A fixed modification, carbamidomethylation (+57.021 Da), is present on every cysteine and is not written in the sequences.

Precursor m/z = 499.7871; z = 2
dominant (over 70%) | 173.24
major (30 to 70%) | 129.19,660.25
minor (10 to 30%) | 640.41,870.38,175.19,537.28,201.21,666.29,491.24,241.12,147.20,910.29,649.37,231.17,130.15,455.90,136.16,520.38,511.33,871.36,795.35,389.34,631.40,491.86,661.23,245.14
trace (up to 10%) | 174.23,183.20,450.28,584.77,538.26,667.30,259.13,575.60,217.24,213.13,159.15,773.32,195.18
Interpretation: KPLPETWK
P(correct): 99%
Not ruled out: n/a
Modified residues: none | Formula: C48H75N11O12 | Precursor error: -0.0 ppm | Cleavages seen: 5 of 7 | Taxon: Drosophila melanogaster | Order taken from the database: P4-T6
Interpreted peaks:
y1-H2O	129.19
y5	660.25
y7	870.38
b6	666.29
y1	147.20
b6-NH3	649.37
y7 13C	871.36
y5 13C	661.23
b6 13C	667.30
immonium W	159.15
y6	773.32

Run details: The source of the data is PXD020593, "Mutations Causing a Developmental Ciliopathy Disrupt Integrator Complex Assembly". Species in the dataset: Drosophila melanogaster and Homo sapiens. Recorded for this sample: strain: S2. Proteins were proteolysed with trypsin. The peptides were measured on Orbitrap Fusion. Fragment tolerance: 0.5 m/z.